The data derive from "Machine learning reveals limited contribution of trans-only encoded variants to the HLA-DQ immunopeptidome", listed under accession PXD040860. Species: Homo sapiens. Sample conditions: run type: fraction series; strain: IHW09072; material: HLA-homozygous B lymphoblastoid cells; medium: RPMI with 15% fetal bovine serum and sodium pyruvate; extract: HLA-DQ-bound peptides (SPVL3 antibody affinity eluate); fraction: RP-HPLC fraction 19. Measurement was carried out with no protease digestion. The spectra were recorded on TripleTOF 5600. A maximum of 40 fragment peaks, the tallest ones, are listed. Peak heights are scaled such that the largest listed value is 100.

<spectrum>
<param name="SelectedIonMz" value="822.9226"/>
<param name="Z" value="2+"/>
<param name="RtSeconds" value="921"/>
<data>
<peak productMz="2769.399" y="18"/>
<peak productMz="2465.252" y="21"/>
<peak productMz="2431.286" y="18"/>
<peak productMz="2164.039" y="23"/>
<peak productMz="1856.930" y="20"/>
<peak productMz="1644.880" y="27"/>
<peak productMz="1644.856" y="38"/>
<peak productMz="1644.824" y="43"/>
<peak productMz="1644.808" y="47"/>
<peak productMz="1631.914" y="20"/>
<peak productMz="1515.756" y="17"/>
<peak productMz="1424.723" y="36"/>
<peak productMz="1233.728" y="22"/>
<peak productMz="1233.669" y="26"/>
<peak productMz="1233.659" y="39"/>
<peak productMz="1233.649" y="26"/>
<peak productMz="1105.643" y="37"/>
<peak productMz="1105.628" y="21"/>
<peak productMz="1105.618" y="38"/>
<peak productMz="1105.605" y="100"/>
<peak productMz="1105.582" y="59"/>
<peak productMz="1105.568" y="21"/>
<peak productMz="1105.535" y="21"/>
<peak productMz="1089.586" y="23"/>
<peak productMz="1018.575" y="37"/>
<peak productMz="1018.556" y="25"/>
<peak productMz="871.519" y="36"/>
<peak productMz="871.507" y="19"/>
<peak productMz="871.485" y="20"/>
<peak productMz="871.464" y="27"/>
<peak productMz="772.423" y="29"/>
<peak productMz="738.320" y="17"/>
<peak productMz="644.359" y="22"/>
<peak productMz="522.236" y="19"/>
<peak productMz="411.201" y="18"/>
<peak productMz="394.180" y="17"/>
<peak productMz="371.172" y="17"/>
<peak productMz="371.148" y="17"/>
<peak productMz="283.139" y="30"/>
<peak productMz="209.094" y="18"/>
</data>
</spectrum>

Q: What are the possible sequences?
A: EPGQQSFVQVRVSPS
How sure: firm, 99%
Other candidates: none found

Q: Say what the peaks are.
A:
1105.605: y10
1644.824: parent
1233.659: y11
1018.575: y9
1424.723: b13-H2O
283.139: int(PGQ)
772.423: y7
644.359: y6
871.507: y8
522.236: b5-H2O
209.094: b2-H2O
411.201: int(PGQQ)
1515.756: y14
394.180: b4-H2O

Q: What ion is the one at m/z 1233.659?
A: What appears at m/z 1233.659 is y11, namely the last 11 residues (QSFVQVRVSPS), charge 1+.

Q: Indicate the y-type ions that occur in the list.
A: y6, y7, y8, y9, y10, y11 and y14.

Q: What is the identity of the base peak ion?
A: m/z 1105.605 is labelled y10, which refers to the last 10 residues (SFVQVRVSPS), charge 1+.

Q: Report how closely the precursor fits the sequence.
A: theoretical_mz=822.9206; error=+2.4 ppm.